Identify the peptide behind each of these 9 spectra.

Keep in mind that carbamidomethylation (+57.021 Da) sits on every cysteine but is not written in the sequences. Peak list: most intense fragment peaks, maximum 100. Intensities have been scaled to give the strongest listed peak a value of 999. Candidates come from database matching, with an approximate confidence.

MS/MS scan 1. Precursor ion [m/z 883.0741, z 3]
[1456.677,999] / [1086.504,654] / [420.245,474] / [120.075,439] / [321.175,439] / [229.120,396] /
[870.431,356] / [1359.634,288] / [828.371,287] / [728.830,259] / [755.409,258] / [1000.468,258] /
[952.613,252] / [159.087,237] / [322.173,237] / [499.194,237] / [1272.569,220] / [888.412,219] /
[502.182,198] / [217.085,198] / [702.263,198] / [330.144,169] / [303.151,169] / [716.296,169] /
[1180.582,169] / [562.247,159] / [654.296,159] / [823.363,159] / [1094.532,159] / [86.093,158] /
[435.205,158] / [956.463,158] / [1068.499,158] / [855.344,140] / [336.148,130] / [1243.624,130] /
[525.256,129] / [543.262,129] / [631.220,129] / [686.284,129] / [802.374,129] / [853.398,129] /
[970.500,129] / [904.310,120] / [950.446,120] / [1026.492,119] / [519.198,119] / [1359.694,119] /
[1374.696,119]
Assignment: EVLNDTWVSFPSWSEDSTFVSSK
Probability correct: 90%
Also possible: none
Calculated mass: 2646.2126 Da
Cleavages seen: 10 of 22
Measured neutral mass: 2646.200 Da
Order taken from the database: E1-V2, L3-S9, S14-E15, S17-F19, S21-K23
Annotated peaks: 1456.677 = y13 | 1086.504 = y10 | 420.245 = y4 | 321.175 = y3 | 229.120 = b2 | 870.431 = y8 | 1359.634 = y12 | 728.830 = y13++ | 755.409 = y7 | 1272.569 = y11 | 1068.499 = y10-H2O | 802.374 = y14++ | 853.398 = y8-NH3 | 1026.492 = b9-H2O

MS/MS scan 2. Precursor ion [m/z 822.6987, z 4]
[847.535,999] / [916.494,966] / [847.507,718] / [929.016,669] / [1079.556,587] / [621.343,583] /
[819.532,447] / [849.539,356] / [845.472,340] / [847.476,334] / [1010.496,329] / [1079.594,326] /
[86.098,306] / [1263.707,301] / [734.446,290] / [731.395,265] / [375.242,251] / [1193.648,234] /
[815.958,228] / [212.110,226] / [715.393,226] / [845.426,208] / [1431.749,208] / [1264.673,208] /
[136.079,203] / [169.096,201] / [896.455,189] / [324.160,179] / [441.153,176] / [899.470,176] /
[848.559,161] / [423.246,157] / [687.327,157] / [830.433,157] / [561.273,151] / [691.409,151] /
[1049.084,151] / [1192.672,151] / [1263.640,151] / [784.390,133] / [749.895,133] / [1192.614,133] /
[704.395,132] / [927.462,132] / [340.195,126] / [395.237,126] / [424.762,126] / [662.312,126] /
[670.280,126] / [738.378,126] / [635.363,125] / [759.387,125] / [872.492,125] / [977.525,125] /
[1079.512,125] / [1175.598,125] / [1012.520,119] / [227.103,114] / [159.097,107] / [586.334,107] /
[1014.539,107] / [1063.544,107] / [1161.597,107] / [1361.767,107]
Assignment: RLVHDLLPPEVCSLLNPAAIYANNEISLR
Probability correct: 90%
Also possible: none
Calculated mass: 3286.7496 Da
Cleavages seen: 13 of 28
Measured neutral mass: 3286.766 Da
Order taken from the database: R1-D5, P8-V11, S13-N16, N24-I26, S27-R29
Annotated peaks: 916.494 = y8 | 847.507 = b7 | 929.016 = b16++ | 1079.556 = y9 | 621.343 = b5 | 86.098 = L/I immonium | 731.395 = y6 | 375.242 = y3 | 715.393 = b12++ | 845.426 = y7 | 1431.749 = y13 | 136.079 = Y immonium | 899.470 = y8-NH3 | 1263.640 = y11 | 749.895 = b13-H2O++ | 1192.614 = y10 | 670.280 = internal PPEVCS | 635.363 = b11++ | 977.525 = b17++ | 1175.598 = y10-NH3

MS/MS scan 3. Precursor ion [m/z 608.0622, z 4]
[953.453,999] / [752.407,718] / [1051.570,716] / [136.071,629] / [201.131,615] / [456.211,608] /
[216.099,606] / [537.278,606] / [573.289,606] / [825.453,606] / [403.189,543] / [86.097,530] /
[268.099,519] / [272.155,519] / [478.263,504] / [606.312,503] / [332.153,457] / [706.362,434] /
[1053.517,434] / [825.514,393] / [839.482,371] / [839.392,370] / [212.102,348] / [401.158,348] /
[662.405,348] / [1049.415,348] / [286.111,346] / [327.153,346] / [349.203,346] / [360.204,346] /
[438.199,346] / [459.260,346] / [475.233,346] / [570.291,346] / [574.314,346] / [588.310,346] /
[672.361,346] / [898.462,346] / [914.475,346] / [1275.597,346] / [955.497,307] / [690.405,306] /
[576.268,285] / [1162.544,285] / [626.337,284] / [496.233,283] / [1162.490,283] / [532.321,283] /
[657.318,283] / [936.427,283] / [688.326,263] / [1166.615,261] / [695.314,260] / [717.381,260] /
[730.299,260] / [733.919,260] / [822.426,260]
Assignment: DSTVAVVVYDITNVNSFQQTTK
Probability correct: 90%
Also possible: none
Calculated mass: 2428.2122 Da
Cleavages seen: 6 of 21
Measured neutral mass: 2428.220 Da
Order taken from the database: D1-V4, A5-V6, V8-V14, N15-S16, F17-Q19, T20-K22
Annotated peaks: 953.453 = y8 | 752.407 = y6 | 456.211 = b5-H2O | 573.289 = b6 | 403.189 = b4 | 86.097 = L/I immonium | 349.203 = y3 | 459.260 = y4-H2O | 588.310 = y5-NH3 | 672.361 = b7 | 936.427 = y8-NH3

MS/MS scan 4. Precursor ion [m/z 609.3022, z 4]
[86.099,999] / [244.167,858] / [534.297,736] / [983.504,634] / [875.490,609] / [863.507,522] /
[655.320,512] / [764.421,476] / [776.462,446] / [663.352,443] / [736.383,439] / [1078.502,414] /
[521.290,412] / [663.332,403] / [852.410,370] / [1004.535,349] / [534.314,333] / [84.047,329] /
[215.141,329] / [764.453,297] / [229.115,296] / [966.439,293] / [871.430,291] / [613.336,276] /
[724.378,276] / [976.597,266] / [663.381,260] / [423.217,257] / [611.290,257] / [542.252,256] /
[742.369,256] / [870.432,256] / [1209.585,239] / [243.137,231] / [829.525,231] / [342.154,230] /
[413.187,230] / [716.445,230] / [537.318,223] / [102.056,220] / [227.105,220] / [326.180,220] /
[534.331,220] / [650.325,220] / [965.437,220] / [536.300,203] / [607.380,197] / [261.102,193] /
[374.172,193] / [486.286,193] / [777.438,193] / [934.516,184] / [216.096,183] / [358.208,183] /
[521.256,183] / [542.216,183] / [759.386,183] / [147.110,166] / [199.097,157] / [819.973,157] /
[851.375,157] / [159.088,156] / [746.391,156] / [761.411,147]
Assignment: GHFAELSQLLEMLNDSQYNPK
Probability correct: 99%
Also possible: none
Calculated mass: 2433.1635 Da
Cleavages seen: 10 of 20
Measured neutral mass: 2433.180 Da
Order taken from the database: G1-F3, E5-L6, S7-L9, L10-M12, D15-Y18
Annotated peaks: 86.099 = L/I immonium | 244.167 = y2 | 983.504 = b9 | 655.320 = b6 | 1078.502 = y9 | 852.410 = b8-H2O | 342.154 = b3 | 413.187 = b4 | 102.056 = E immonium | 965.437 = y8 | 374.172 = internal LEM | 358.208 = y3 | 147.110 = y1 | 851.375 = y7

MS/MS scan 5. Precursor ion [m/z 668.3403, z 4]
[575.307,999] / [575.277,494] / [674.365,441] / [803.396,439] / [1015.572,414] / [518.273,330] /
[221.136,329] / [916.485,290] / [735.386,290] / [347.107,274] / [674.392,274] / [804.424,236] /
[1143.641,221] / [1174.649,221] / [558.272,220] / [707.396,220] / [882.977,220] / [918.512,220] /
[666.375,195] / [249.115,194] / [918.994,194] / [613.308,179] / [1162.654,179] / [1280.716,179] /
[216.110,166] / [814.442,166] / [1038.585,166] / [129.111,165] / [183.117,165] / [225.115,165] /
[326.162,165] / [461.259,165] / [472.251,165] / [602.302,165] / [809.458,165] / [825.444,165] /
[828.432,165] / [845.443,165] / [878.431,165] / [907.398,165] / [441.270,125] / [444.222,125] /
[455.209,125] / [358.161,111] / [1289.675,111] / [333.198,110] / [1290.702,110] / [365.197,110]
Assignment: TFADCIQALLEQHQVLEVGGNTAR
Probability correct: 90%
Also possible: none
Calculated mass: 2669.3231 Da
Cleavages seen: 6 of 23
Measured neutral mass: 2669.332 Da
Order taken from the database: T1-A8, L9-Q14, V18-G19, G20-R24
Annotated peaks: 674.365 = y7 | 803.396 = y8 | 1015.572 = y10 | 518.273 = y5 | 916.485 = y9 | 558.272 = y6-NH3 | 907.398 = b8 | 441.270 = internal VLEV | 444.222 = y4-NH3 | 365.197 = internal HQV

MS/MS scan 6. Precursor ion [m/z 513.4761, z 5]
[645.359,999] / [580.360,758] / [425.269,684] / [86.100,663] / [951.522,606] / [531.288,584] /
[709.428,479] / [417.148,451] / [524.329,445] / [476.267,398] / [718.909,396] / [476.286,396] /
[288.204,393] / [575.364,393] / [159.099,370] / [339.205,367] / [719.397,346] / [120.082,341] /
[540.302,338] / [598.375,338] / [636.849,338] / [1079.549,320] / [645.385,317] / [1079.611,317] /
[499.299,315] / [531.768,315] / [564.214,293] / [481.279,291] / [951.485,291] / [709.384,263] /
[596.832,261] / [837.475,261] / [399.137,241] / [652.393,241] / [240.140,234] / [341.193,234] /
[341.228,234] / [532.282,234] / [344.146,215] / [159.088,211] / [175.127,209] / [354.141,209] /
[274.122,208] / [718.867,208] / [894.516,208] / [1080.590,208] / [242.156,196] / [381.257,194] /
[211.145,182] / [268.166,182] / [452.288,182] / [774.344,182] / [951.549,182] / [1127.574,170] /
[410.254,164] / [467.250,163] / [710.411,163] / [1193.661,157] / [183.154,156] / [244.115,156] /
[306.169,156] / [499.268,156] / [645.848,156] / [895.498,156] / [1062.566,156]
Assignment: VLQASVLDDWFPLQGGQGQVHLR
Probability correct: 90%
Also possible: none
Calculated mass: 2562.3343 Da
Cleavages seen: 10 of 22
Measured neutral mass: 2562.344 Da
Order taken from the database: V1-W10, Q17-G18, L22-R23
Annotated peaks: 645.359 = y12++ | 425.269 = y3 | 951.522 = y9 | 524.329 = y4 | 476.267 = y9++ | 288.204 = y2 | 339.205 = internal PLQ | 120.082 = F immonium | 636.849 = y12-NH3++ | 1079.549 = y10 | 531.768 = y10-NH3++ | 564.214 = internal DDWF | 481.279 = b5-H2O | 596.832 = y11++ | 837.475 = y7 | 652.393 = y5 | 344.146 = internal LDD | 1127.574 = b10

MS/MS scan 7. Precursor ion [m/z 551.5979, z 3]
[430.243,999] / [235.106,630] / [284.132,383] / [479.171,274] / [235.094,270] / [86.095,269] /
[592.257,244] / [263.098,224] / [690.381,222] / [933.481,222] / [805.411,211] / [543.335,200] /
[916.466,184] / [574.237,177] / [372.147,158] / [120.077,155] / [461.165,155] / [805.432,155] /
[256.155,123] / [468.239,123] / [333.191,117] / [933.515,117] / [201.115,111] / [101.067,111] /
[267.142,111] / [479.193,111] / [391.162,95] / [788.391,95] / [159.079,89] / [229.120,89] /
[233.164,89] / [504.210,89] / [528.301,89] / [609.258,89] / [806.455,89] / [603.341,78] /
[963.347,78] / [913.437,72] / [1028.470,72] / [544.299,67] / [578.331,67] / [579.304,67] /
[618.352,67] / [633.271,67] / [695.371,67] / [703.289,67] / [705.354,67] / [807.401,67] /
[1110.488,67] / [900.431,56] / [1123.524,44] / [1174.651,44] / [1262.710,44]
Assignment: DFTDIQQDFLPWK
Probability correct: 99%
Also possible: none
Calculated mass: 1651.7882 Da
Cleavages seen: 8 of 12
Measured neutral mass: 1651.772 Da
Order taken from the database: D1-F2, T3-D4, D8-F9, W12-K13
Annotated peaks: 430.243 = y3 | 235.106 = a2 | 479.171 = b4 | 86.095 = L/I immonium | 592.257 = b5 | 263.098 = b2 | 933.481 = y7 | 543.335 = y4 | 916.466 = y7-NH3 | 461.165 = b4-H2O | 805.432 = y6 | 333.191 = y2 | 391.162 = internal QDF | 788.391 = y6-NH3 | 229.120 = internal DI | 579.304 = y9-NH3++ | 703.289 = b6-NH3 | 1110.488 = b9

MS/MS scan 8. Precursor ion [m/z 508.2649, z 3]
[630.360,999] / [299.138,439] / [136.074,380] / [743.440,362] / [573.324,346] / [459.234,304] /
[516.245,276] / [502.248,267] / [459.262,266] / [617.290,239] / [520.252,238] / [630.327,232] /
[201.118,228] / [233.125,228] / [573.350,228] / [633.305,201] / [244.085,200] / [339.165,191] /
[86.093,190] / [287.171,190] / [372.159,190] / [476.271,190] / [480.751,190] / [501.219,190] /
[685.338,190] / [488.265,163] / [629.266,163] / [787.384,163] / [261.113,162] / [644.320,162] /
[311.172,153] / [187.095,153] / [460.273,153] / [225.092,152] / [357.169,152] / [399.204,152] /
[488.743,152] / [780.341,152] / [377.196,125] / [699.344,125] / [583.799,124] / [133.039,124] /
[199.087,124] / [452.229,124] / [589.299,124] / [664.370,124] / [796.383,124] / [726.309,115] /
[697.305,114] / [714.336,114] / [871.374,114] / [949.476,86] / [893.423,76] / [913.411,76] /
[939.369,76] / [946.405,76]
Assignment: ENLYPYLGPSTLR
Probability correct: 90%
Also possible: none
Calculated mass: 1521.7827 Da
Cleavages seen: 4 of 12
Measured neutral mass: 1521.773 Da
Order taken from the database: E1-P5, P9-R13
Annotated peaks: 630.360 = y6 | 136.074 = Y immonium | 743.440 = y7 | 459.262 = y4-NH3 | 617.290 = b5 | 339.165 = b3-H2O | 287.171 = y5++ | 780.341 = b6 | 589.299 = a5 | 893.423 = b7

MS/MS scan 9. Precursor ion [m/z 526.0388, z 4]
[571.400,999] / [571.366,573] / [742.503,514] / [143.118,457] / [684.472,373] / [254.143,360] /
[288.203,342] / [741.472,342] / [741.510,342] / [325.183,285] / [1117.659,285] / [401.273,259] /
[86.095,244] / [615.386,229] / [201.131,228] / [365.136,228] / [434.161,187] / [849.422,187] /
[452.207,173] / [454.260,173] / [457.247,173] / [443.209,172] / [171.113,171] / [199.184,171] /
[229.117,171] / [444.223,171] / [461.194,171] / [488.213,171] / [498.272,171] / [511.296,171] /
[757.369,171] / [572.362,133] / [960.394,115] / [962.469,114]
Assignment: GLTAVSNNAGVDNFGLGLLLR
Probability correct: 90%
Also possible: none
Calculated mass: 2100.1328 Da
Cleavages seen: 7 of 20
Measured neutral mass: 2100.126 Da
Order taken from the database: G1-L2, T3-N8, A9-V11, D12-F14, G17-L19, L20-R21
Annotated peaks: 571.400 = y5 | 143.118 = a2 | 684.472 = y6 | 288.203 = y2 | 741.510 = y7 | 325.183 = b4-H2O | 1117.659 = y10 | 86.095 = L/I immonium | 171.113 = b2 | 511.296 = b6-H2O | 757.369 = b8

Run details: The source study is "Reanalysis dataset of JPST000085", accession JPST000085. The sample under study is from Homo sapiens. Proteolysis was carried out with trypsin. Measurements were performed with TripleTOF 5600 as the instrument.